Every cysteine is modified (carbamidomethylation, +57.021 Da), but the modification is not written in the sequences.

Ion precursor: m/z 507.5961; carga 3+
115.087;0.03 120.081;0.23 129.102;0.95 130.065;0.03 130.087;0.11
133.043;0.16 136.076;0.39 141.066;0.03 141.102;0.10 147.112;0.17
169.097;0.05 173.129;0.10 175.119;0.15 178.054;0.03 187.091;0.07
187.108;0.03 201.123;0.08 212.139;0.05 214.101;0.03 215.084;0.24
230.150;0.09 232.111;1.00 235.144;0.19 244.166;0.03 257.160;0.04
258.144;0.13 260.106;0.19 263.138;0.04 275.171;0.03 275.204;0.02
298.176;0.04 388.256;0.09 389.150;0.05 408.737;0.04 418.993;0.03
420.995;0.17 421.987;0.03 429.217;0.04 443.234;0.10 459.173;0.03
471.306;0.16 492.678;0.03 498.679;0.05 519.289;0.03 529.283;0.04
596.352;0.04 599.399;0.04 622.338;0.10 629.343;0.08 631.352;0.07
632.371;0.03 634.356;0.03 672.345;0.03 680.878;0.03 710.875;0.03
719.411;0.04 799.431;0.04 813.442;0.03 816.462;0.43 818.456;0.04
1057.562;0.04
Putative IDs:
- CVQ(+0.98)STKPSLMIQK - 0.99
Error: -4.8 ppm
Intensity explained: 61%
Bond coverage: 10 of 12
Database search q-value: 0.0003
Source protein: Apolipoprotein B-100 (APOB, P04114)
Location: 513-525
Order not fixed by the main ion series: S4-K6
Ions assigned:
232.111  a2
129.102  y1-18
816.462  y7
260.106  b2
147.112  y1
133.043  a1
258.144  y2-17
130.087  y1-17
622.338  y11-18^2+
173.129  int SL-28
230.150  int TK
388.256  y3
201.123  int SL
631.352  y11^2+
389.150  b3
212.139  int TK-18
719.411  y6
408.737  y7^2+
429.217  int PSLM
298.176  int PSL
257.160  y2-18
799.431  y7-17
519.289  y4
632.371  y5
680.878  y12^2+
275.171  y2

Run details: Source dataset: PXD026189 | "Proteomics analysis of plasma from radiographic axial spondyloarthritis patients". The sample was taken from Homo sapiens. The sample: material: depleted plasma; time: baseline; treatment: none (pre-treatment); clinical group: axial spondyloarthritis, responder. Digestion of the proteins employed trypsin. Acquired on Q Exactive HF.